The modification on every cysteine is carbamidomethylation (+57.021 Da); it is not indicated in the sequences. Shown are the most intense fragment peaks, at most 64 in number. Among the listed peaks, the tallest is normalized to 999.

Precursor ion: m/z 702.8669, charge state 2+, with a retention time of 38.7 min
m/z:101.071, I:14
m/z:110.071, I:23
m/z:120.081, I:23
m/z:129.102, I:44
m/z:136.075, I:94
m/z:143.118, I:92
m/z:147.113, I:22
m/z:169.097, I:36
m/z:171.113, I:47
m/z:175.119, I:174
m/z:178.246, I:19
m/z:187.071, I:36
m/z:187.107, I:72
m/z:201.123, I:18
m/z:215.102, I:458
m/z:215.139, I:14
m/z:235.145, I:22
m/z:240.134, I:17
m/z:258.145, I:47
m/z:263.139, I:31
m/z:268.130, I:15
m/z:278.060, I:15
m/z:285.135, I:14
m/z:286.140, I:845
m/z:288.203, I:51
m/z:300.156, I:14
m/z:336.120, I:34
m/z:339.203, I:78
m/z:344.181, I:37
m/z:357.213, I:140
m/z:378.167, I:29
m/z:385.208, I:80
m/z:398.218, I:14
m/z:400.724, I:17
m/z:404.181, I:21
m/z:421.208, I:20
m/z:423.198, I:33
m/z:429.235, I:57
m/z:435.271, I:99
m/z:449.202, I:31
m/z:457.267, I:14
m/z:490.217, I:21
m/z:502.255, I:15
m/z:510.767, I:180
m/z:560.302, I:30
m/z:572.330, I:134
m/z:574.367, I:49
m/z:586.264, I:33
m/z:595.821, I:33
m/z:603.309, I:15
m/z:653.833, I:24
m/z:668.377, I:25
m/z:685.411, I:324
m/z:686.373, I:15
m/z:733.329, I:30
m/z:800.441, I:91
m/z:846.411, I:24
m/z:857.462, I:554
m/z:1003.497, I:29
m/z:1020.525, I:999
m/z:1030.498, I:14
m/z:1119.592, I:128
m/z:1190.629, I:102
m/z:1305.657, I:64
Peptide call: VDAVYGDIHFIR (99%)
Chemical formula: C65H97N17O18 | Precursor mass error: -0.4 ppm | Bond coverage: 11 of 11 | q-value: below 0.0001 | Residues whose order the peaks leave open: none
Assignments:
110.071 → imm(H)
120.081 → imm(F)
136.075 → imm(Y)
143.118 → AV-CO internal
171.113 → AV internal
175.119 → y1
187.071 → DA internal
187.107 → a2
215.102 → b2
235.145 → VY-CO internal
258.145 → a3
263.139 → VY internal
268.130 → b3-H2O
285.135 → HF internal
286.140 → b3
288.203 → y2
336.120 → YGD internal
357.213 → a4
385.208 → b4
398.218 → IHF internal
400.724 → y6^2
423.198 → GDIH internal
429.235 → y7^2
435.271 → y3
449.202 → DAVY internal
502.255 → y8-NH3^2
510.767 → y8^2
560.302 → y9^2
572.330 → y4
595.821 → y10^2
685.411 → y5
800.441 → y6
857.462 → y7
1003.497 → y8-NH3
1020.525 → y8
1119.592 → y9
1190.629 → y10
1305.657 → y11

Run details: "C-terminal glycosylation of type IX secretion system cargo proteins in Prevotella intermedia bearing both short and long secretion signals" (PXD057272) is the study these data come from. The sample was taken from Prevotella intermedia ATCC 25611 = DSM 20706. The digesting enzyme was trypsin. The instrument was Orbitrap Fusion Lumos.